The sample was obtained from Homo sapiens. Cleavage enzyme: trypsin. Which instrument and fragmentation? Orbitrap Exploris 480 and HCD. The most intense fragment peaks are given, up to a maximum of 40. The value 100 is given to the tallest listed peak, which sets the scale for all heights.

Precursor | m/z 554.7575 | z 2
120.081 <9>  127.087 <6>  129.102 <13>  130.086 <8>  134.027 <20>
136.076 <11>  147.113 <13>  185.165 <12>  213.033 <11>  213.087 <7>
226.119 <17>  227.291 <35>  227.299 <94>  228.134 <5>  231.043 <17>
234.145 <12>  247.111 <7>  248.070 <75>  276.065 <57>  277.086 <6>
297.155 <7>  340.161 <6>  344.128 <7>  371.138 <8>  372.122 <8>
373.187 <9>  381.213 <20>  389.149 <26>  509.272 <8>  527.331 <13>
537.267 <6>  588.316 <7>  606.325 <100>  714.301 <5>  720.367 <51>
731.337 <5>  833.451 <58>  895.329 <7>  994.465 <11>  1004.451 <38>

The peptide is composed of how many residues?
It contains 9 residues.

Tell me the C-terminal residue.
K (lysine).

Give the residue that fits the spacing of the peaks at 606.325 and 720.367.
Observed difference: 114.042. Matching residue: asparagine (N). Residue mass: 114.043.

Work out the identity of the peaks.
606.325 -> y5; 248.070 -> a2; 833.451 -> y7; 276.065 -> b2; 720.367 -> y6; 389.149 -> b3; 381.213 -> y3; 226.119 -> internal-PQ; 129.102 -> y1-18; 147.113 -> y1; 234.145 -> y2; 373.187 -> internal-PQF; 120.081 -> immonium F; 130.086 -> y1-17; 509.272 -> y4; 372.122 -> b3-17; 371.138 -> b3-18; 588.316 -> y5-18; 340.161 -> internal-NPQ; 228.134 -> internal-LN

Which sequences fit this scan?
1) N[+0.9840]C[+57.0215]LNPQFSK	0.99

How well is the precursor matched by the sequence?
theoretical_mz=554.7582; error=-1.3 ppm.

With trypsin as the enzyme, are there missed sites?
Count: 0.